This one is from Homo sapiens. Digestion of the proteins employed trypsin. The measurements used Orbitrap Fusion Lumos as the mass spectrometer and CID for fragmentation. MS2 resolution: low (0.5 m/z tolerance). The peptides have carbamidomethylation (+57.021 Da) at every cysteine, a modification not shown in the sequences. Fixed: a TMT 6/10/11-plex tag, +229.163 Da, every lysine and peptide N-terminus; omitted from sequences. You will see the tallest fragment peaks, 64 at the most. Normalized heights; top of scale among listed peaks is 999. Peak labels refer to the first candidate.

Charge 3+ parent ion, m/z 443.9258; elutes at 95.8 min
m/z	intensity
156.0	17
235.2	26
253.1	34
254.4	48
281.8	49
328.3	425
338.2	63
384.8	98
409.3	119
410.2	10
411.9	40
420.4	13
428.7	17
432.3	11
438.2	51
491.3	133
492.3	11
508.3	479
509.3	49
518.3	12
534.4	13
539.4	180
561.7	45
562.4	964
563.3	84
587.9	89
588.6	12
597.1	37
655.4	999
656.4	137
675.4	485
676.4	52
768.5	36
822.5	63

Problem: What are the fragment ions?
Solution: [(253.1, "y(2)"), (409.3, "y(3)"), (508.3, "y(4)"), (655.4, "y(5)"), (328.3, "y(5) 2+"), (768.5, "y(6)"), (384.8, "y(6) 2+"), (491.3, "b(2)"), (562.4, "b(3)"), (281.8, "b(3) 2+"), (675.4, "b(4)"), (338.2, "b(4) 2+"), (822.5, "b(5)"), (539.4, "b(7) 2+"), (587.9, "b(8) 2+"), (235.2, "y(2)-H2O"), (438.2, "prec-H2O 3+"), (410.2, "y(3) isotope"), (492.3, "b(2) isotope"), (509.3, "y(4) isotope"), (563.3, "b(3) isotope"), (656.4, "y(5) isotope"), (676.4, "b(4) isotope")]

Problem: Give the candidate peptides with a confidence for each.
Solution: FNALFVRPH
ID confidence: 0.99

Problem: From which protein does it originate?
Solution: Cytoplasmic dynein 1 heavy chain 1 (DYNC1H1, Q14204), residues 588 to 596.

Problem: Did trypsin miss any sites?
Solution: No site was missed.

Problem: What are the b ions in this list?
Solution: b2, b3, b4, b5, b7 and b8.